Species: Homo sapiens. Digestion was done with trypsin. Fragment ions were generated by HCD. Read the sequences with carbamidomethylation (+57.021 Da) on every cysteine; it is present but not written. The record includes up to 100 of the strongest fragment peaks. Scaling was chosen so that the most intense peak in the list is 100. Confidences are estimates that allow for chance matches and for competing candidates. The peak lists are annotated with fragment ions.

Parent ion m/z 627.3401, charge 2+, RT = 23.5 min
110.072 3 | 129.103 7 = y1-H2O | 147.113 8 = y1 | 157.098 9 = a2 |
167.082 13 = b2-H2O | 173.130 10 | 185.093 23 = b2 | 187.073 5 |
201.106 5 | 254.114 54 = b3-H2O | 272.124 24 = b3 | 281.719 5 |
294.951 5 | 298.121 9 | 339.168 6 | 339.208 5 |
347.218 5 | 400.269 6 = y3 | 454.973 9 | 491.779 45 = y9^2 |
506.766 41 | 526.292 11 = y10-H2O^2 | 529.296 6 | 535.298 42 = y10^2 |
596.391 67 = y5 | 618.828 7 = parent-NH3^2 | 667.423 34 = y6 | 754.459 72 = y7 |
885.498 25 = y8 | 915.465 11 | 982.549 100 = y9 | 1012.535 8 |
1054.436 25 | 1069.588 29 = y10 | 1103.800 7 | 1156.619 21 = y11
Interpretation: PSSPMSAPVRPK [99%]
Modified residues: none
Formula: C54H92N16O16S
Precursor mass error: +4.7 ppm
Explained intensity: 78%
Cleavages seen: 9 of 11
Protein: 5'-AMP-activated protein kinase subunit gamma-2 (PRKAG2, Q9UGJ0)
Protein's organism: Homo sapiens
Order not fixed by the main ion series: P8-V9, R10-P11